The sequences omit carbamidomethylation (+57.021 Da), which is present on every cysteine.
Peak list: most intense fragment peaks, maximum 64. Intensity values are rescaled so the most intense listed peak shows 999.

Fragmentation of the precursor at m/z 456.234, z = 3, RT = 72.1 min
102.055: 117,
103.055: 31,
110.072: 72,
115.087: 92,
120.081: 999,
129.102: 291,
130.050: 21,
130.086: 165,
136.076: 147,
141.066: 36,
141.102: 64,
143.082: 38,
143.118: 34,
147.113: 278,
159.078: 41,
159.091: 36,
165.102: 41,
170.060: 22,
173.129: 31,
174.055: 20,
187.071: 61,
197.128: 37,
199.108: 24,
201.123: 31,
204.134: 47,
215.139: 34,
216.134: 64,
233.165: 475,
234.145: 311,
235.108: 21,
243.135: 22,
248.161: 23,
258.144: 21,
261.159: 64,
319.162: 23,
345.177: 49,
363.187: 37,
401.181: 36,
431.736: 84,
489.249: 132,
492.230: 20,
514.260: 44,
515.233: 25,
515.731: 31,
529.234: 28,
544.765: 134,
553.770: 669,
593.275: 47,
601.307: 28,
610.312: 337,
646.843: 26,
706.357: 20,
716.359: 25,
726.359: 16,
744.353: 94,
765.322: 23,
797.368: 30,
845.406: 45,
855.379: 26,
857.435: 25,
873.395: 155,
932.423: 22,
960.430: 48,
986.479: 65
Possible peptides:
1. FIEDRITEESK [99%]
PTMs: none; Elemental formula: C59H95N15O22; Monoisotopic mass: 1365.6776 Da; Backbone bonds with an ion: 10 of 10; Protein: N-alpha-acetyltransferase 25, NatB auxiliary subunit (NAA25, Q14CX7); Location: 305-315; Stretches of unproven order: none
Peak assignments:
imm F	120.081
y9²⁺	553.770
a2	233.165
y10²⁺	610.312
y2	234.145
y1-H2O	129.102
y1	147.113
y1-NH3	130.086
y9-H2O²⁺	544.765
y8²⁺	489.249
imm E	102.055
y7²⁺	431.736
b2	261.159
y2-H2O	216.134
y3-H2O	345.177
y5	593.275
internal IEDR	514.260
y3	363.187
internal IT-H2O	197.128
internal IT	215.139
y10-H2O²⁺	601.307
internal IE	243.135
y4	492.230
y6	706.357

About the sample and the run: Taxonomy: Homo sapiens. The sample: material: colorectal tissue, microdissected cells (FFPE); clinical group: adenoma. The protease used was trypsin. Frag. method: HCD.